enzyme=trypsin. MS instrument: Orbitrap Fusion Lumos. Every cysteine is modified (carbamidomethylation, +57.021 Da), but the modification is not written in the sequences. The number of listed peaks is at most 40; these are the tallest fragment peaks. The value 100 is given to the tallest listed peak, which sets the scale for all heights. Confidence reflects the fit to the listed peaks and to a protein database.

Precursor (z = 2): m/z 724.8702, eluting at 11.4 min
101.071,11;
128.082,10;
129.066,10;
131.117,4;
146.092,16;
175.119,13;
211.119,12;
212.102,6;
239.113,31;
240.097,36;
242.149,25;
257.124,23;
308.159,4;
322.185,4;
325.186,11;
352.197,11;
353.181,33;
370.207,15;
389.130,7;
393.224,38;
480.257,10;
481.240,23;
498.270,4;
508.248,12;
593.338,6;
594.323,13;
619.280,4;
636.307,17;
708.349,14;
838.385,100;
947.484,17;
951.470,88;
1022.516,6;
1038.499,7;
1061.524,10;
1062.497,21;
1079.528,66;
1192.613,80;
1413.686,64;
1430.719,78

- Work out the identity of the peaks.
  {"101.07": "a1", "175.12": "y1", "239.11": "b2-H2O", "240.10": "b2-NH3", "242.15": "internal QL", "257.12": "b2", "322.19": "y2", "352.20": "b3-H2O", "353.18": "b3-NH3", "370.21": "b3", "393.22": "y3", "480.26": "b4-H2O", "481.24": "b4-NH3", "498.27": "b4", "508.25": "y4", "593.34": "b5-H2O", "594.32": "b5-NH3", "619.28": "y5-NH3", "636.31": "y5", "838.39": "y7", "951.47": "y8", "1038.50": "b9-H2O", "1061.52": "y9-H2O", "1062.50": "y9-NH3", "1079.53": "y9", "1192.61": "y10"}

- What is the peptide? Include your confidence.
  {"QQLQLMAQDAFR": "99%"}

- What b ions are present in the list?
  b2, b3 and b4.

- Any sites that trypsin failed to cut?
  None.